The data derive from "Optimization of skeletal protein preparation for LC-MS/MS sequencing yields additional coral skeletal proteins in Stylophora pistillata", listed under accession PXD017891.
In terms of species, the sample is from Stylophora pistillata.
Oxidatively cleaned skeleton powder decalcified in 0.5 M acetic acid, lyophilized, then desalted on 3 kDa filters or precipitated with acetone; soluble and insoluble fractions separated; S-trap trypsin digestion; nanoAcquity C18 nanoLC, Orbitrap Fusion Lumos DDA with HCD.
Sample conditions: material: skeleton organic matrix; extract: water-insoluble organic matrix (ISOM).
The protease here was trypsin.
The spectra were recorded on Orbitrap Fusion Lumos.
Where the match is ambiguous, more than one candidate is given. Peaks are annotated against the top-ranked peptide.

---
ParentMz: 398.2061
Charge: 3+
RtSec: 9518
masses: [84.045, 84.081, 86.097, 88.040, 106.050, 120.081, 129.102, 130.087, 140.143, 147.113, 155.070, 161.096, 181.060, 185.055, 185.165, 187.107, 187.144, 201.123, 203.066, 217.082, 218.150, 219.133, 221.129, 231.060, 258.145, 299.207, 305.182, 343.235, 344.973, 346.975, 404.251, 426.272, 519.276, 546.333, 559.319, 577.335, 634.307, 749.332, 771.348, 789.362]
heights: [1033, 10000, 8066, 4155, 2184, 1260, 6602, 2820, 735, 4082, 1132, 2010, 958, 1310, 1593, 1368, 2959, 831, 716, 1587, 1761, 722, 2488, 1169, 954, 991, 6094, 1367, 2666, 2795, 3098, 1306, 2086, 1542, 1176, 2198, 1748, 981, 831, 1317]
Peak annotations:
- 84.081: immonium K-NH3
- 86.097: immonium L/I
- 88.040: immonium D
- 129.102: y1-H2O+
- 130.087: y1-NH3+
- 147.113: y1+
- 187.107: internal VS
- 201.123: y2-NH3+
- 203.066: internal DD-CO
- 217.082: internal TD
- 218.150: y2+
- 231.060: internal DD
- 258.145: internal VSA
- 305.182: y3+
- 343.235: b3+
- 404.251: y4+
- 426.272: b4-H2O+
- 519.276: y5+
- 634.307: y6+
- 749.332: y7+
- 771.348: b7-H2O+
- 789.362: b7+
Peptide candidates:
  KTITDDDVSAK (prob. 0.99)
Modifications: none | Elemental formula: C49H85N13O21 | Precursor mass error: -1.5 ppm | Intensity explained: 68% | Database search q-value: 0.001 | From protein: Uncharacterized protein (AWC38_SpisGene4534, A0A2B4SQ90) | Organism: Stylophora pistillata | Observed mass: 1191.596 Da | Residues whose order the peaks leave open: K1-I3